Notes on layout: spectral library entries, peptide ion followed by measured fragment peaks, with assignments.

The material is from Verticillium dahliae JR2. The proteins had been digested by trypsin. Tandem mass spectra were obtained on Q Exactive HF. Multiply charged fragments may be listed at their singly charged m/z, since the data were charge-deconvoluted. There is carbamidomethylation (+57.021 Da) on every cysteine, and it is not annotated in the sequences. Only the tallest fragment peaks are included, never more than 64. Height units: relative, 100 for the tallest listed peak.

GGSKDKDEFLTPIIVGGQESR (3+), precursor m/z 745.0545
171.113 3 internal TP-CO
175.119 3 y1
183.149 27 internal PI-CO
185.164 3
193.097 2
199.108 2 internal TP
211.144 27 internal PI
215.139 4 internal LT
221.093 7
233.165 4 internal FL-CO
246.180 2
261.159 3 internal FL
262.151 7 y2
312.194 5 internal LTP
324.228 14 internal PII
350.135 16
423.295 3 internal PIIV
436.222 4
445.207 5 b5
519.246 6
533.245 4
573.295 4 b6
575.787 6
576.274 18 y5
578.819 2 y11++
633.296 75 y6
688.327 2 b7
692.338 3
694.860 6 b13++
695.354 3
716.354 1
732.364 70 y7
817.364 3 b8
831.394 2
845.448 68 y8
918.448 7
936.439 5 a9
946.424 3 b9-H2O
958.532 15 y9
964.438 14 b9
1025.464 6
1031.516 2
1047.473 5
1049.526 12 a10
1055.585 100 y10
1059.520 2 b10-H2O
1061.497 2
1065.488 3
1077.522 20 b10
1133.552 8
1142.542 2
1156.632 8 y11
1160.557 23 b11-H2O
1178.570 40 b11
1180.564 2
1229.599 3
1231.586 5
1247.626 4 a12
1257.616 11 b12-H2O
1275.619 13 b12
1360.701 2
1370.698 8 b13-H2O
1388.690 2
1483.774 4 b14-H2O
How sure: 99%

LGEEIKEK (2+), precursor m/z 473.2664
84.081 6 imm. K-NH3
86.097 100 imm. L/I
102.055 7 imm. E
129.102 18 y1-H2O
130.086 5 y1-NH3
143.118 10 a2
147.113 8 y1
159.076 4 internal GE-CO
171.113 26 b2
187.071 10 internal GE
224.879 1
240.133 3
242.186 5 internal IK
258.143 4 y2-H2O
259.092 4 internal EE
272.160 1 a3
276.156 7 y2
300.156 4 b3
316.114 11 internal GEE
360.913 7
371.228 3 internal EIK
378.924 3
386.238 1 y3-H2O
401.202 2 a4
404.250 12 y3
416.724 8 y7++
429.198 9 b4
454.897 4
499.323 1 y4-H2O
514.287 1
517.334 11 y4
628.357 1
646.378 9 y5
686.333 7
757.400 2
757.412 10 y6-H2O
775.415 11 y6
814.424 5 y7-H2O
832.441 47 y7
How sure: 99%

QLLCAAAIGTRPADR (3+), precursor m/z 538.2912
120.081 14
129.066 5
129.102 13
131.118 4
133.043 10 imm. C(cam)
136.076 12
141.066 4
143.082 3 internal AA
143.118 3
147.113 4
157.134 4
159.092 6
167.055 5
169.133 4
175.119 40 y1
183.113 4
195.088 9
196.144 25
197.129 20
199.071 3
201.123 6
204.080 5 internal CA-CO
214.155 24 a2
216.097 5
224.139 18 b2-H2O
232.075 3 internal CA
242.150 10 b2
254.149 4
274.124 4 internal LC
299.060 29
299.140 6
301.059 24
303.113 6 internal CAA
308.171 4
337.225 4 b3-H2O
338.207 6 b3-NH3
355.236 7 b3
361.027 4
374.150 4 internal CAAA
379.207 4
407.228 4
417.034 14
458.236 11 y4
468.288 4
698.424 8
755.380 12 y7-NH3
769.461 6
772.409 6 y7
832.445 4
882.545 5
885.495 6 y8
924.490 5
939.560 13
956.529 14 y9
1027.564 38 y10
1084.520 7
1098.601 64 y11
1197.597 7
1241.606 4 y12-NH3
1258.632 100 y12
1371.716 97 y13
1419.733 8
1484.798 8 y14
1594.848 56
How sure: 99%

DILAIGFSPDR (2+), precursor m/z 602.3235
86.097 100 imm. L/I
102.056 17
103.623 8
110.071 12
112.088 8 imm. R-NH3
120.081 63 imm. F
127.087 10
129.102 23
129.355 7
136.076 18
140.176 6
147.113 8
155.082 17
157.133 10 internal LA-CO
159.092 15
175.119 50 y1
185.128 8 internal LA
201.124 72 a2
210.160 9
222.689 29
229.119 78 b2
267.149 15
305.339 8
342.203 73 b3
344.337 7
413.239 33 b4
655.011 8
678.320 94 y6
791.405 60 y7
862.443 30 y8
863.458 12
975.534 10 y9
1243.280 8
How sure: 98%

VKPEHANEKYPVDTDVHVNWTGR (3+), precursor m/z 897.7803
223.201 2
228.170 3 b2
232.140 2 y2
237.135 3 internal VH
312.155 2 internal PVD
333.189 2 y3
364.163 3 internal PEH
366.142 2
383.195 2
484.758 6 y8++
485.252 2
519.269 3 y4
520.259 2
528.229 2 internal PVDTD
535.254 1 internal NEKY
591.325 3 b5
606.284 2
633.312 18 y5
678.285 3 internal PEHANE
725.337 1
732.379 17 y6
749.851 1
754.376 2 b13++
806.380 6
816.720 4
830.899 2
853.405 2 b15-H2O++
864.756 1 y22+++
865.101 2
865.419 2
869.438 32 y7
905.450 2 b8
951.429 6
968.508 5 y8
969.462 6
980.479 1 b17++
1033.539 3 b9
1051.012 4 y18++
1083.531 5 y9
1120.531 3
1165.567 2
1178.589 4 b10-H2O
1184.579 20 y10
1186.575 1
1196.600 6 b10
1280.587 4
1282.575 1 y11-NH3
1299.607 12 y11
1398.665 2 y12
1495.724 45 y13
1497.705 4
1507.756 1 b13
1658.798 7 y14
1659.779 1
1723.826 4 b15
1732.789 5
1786.872 4 y15
2029.975 5 y17
2238.076 18 y19
2446.159 6 y21-H2O
2447.131 4 y21-NH3
2464.166 100 y21
2673.297 3
2691.327 36 prec
How sure: 99%